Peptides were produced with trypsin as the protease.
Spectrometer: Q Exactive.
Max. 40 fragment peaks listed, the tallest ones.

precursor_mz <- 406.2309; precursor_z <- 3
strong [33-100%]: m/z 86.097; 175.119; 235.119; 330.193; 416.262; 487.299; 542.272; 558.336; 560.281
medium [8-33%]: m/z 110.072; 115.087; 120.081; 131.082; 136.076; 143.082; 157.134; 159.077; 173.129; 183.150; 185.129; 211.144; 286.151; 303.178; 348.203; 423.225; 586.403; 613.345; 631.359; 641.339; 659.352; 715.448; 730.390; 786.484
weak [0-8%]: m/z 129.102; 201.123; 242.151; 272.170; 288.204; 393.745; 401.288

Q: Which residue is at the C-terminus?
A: The residue is arginine (R).

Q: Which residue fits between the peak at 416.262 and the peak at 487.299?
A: Observed difference: 71.037. Matching residue: alanine (A). Residue mass: 71.037.

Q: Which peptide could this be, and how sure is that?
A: HPLPDVAALQR - 0.99

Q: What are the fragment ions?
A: [(86.097, "immonium L/I"), (110.072, "immonium H"), (115.087, "int AA-CO"), (143.082, "int AA"), (157.134, "int AL-CO"), (175.119, "y1"), (183.150, "int PL-CO"), (185.129, "int AL"), (211.144, "int PL"), (235.119, "b2"), (242.151, "int LQ"), (286.151, "y2-NH3"), (303.178, "y2"), (330.193, "b3-H2O"), (348.203, "b3"), (416.262, "y3"), (423.225, "int PLPD"), (487.299, "y4"), (542.272, "b5-H2O"), (558.336, "y5"), (560.281, "b5"), (631.359, "a6"), (641.339, "b6-H2O"), (659.352, "b6"), (730.390, "b7")]

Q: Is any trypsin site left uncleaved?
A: No missed sites.

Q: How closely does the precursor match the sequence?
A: Compared with the calculated m/z (406.2314), the error amounts to -1.3 ppm.

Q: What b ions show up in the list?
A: b2, b3, b5, b6 and b7.

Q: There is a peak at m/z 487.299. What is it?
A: The m/z 487.299 peak is y4, meaning the last 4 residues (ALQR), charge 1+.